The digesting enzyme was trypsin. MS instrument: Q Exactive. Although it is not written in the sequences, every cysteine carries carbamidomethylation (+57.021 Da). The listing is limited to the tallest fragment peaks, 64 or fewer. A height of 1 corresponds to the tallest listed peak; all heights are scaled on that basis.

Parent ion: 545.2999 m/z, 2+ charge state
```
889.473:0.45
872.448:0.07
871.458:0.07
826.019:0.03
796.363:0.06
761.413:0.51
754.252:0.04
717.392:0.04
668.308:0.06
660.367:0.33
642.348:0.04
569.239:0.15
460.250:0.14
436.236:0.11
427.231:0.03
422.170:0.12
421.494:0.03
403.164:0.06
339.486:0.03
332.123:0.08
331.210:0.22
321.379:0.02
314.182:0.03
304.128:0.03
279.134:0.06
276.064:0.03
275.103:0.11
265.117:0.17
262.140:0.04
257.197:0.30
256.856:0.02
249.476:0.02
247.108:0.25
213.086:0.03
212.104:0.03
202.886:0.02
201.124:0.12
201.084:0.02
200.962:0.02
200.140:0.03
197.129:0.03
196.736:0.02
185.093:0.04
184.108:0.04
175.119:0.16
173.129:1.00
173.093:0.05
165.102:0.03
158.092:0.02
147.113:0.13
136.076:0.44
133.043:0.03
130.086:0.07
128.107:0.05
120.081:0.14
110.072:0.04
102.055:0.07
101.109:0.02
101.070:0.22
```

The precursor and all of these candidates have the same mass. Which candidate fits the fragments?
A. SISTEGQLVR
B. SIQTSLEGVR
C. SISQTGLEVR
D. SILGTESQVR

SIQTSLEGVR, labeled B. Matching b and y ions: 3 for A, 7 for B, 3 for C and 3 for D.

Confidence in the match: 0.99
Fragment matches: a2+ (173.129), y7+ (761.413), y8+ (889.473), y6+ (660.367), y3+ (331.210), imm. Q (101.070), y1+ (175.119), y4+ (460.250), b2+ (201.124), y8-H2O++ (436.236), y8-H2O+ (871.458), y8-NH3+ (872.448), imm. E (102.055), y6-H2O+ (642.348), y3-NH3+ (314.182), y1-NH3+ (158.092)